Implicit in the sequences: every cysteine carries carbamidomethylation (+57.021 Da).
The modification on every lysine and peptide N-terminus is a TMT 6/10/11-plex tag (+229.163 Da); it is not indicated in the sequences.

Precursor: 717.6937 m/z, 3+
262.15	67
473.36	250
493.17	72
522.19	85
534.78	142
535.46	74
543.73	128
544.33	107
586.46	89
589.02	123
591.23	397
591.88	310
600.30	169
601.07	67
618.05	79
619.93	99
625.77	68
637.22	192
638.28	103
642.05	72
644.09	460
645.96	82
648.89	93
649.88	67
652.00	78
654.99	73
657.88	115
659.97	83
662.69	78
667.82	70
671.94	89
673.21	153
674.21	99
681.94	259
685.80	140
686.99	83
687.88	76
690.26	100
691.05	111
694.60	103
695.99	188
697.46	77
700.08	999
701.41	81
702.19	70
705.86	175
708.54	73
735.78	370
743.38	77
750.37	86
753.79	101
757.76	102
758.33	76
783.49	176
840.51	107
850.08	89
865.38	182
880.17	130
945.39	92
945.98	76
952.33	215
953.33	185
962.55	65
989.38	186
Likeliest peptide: AVEDVLETLSDIDEMSR
Assignment confidence: 0.90
Modified residues: only the fixed ones
Monoisotopic mass: 2150.0616 Da
Mass error: -1.1 ppm
Matched intensity: 30%
Bond coverage: 9 of 16
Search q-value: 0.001
Organism: Mus musculus
Precursor neutral mass: 2150.059 Da
Order taken from the database: A1-V5, L6-T8, S16-R17
Ions assigned: {"y2": 262.15, "y4": 522.19, "b8-H2O++": 534.78, "b8++": 543.73, "b9-H2O++": 591.23, "b9++": 600.30, "y5": 637.22, "y5 13C": 638.28, "b10++": 644.09, "b11++": 701.41, "b5": 743.38, "y6": 750.37, "b12++": 757.76, "y7": 865.38, "b14++": 880.17, "b15++": 945.39, "y8": 952.33}

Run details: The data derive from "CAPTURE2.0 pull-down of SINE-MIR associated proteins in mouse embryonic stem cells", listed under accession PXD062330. Organism(s): Mus musculus. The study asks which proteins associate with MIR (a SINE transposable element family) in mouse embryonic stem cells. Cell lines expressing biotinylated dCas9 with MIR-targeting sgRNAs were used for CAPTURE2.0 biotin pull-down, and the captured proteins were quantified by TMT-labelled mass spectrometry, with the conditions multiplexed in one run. Recorded for this sample: strain: embryonic stem cells; material: cells; extract: CAPTURE2.0 biotin pull-down (biotinylated dCas9 with MIR-targeting sgRNAs). Digestion was done with trypsin. Acquired on Orbitrap Eclipse with CID. Low-resolution MS/MS; allow 0.5 m/z on fragment masses.